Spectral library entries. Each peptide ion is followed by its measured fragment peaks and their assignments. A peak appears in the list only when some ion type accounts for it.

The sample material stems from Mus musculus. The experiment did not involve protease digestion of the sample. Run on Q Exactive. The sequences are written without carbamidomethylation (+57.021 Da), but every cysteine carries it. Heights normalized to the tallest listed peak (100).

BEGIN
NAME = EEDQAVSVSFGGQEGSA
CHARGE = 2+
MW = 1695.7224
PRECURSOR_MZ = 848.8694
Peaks
102.056, 20 (a(1)); 120.081, 66 (immonium F); 171.113, 20 (int(AV)); 177.087, 20 (y(2)); 241.082, 26 (b(2)-H2O)
243.109, 17 (int(GGQ)); 244.093, 52 (int(DQ)); 259.093, 23 (b(2)); 315.130, 54 (int(DQA)); 355.125, 24 (int(EDQ-H2O))
356.109, 24 (b(3)-H2O); 372.151, 13 (int(GGQE)); 373.135, 17 (int(EDQ)); 414.199, 18 (int(DQAV)); 484.165, 36 (b(4)-H2O)
502.179, 18 (b(4)); 555.204, 64 (b(5)-H2O); 573.219, 65 (b(5)); 587.241, 13 (y(7)-H2O); 605.248, 48 (y(7))
654.268, 24 (b(6)-H2O); 672.281, 56 (b(6)); 741.300, 100 (b(7)-H2O); 752.314, 15 (y(8)); 759.313, 15 (b(7))
821.333, 26 (y(9)-H2O); 839.349, 89 (y(9)); 1025.441, 42 (y(11))
END
Estimated confidence: firm, 99%

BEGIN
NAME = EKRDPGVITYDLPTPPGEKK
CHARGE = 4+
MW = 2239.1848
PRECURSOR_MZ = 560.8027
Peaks
129.102, 38 (y(1)-H2O); 130.086, 5 (y(1)-NH3); 136.075, 17 (immonium Y); 147.112, 5 (y(1)); 171.112, 9 (int(PT-CO))
199.107, 7 (int(PT)); 215.138, 5 (int(IT)); 380.144, 7 (int(TYD)); 509.270, 6 (int(PPGEK)); 529.271, 16 (b(4))
558.326, 22 (y(5)); 637.363, 8 (y(6)-H2O); 655.375, 88 (y(6)); 754.421, 9 (a(7)); 756.422, 9 (y(7))
764.398, 7 (b(7)-H2O); 782.410, 15 (b(7)); 835.462, 9 (y(8)-H2O); 853.474, 20 (y(8)); 867.505, 5 (a(8))
895.501, 14 (b(8)); 996.529, 8 (b(9)); 1256.621, 13 (b(11)-H2O); 1274.627, 100 (b(11)); 1327.697, 5 (y(12)-H2O)
1359.728, 8 (a(12)); 1369.707, 9 (b(12)-H2O); 1387.701, 44 (b(12)); 1585.805, 5 (b(14))
END
Estimated confidence: firm, 99%

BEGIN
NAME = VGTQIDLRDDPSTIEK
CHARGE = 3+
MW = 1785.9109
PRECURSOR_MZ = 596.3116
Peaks
102.055, 10 (immonium E); 129.102, 60 (a(2)); 130.086, 11 (y(1)-NH3); 147.113, 18 (y(1)); 157.097, 12 (b(2))
240.133, 7 (b(3)-H2O); 258.144, 13 (b(3)); 276.155, 8 (y(2)); 500.244, 7 (int(DLRD)); 674.372, 33 (y(6))
1173.601, 69 (y(10)); 1288.633, 23 (y(11)); 1401.720, 49 (y(12)); 1512.748, 20 (y(13)-NH3); 1529.773, 24 (y(13))
1612.822, 13 (y(14)-H2O); 1630.821, 30 (y(14)); 1669.836, 44 (y(15)-H2O); 1687.846, 100 (y(15))
END
Estimated confidence: firm, 99%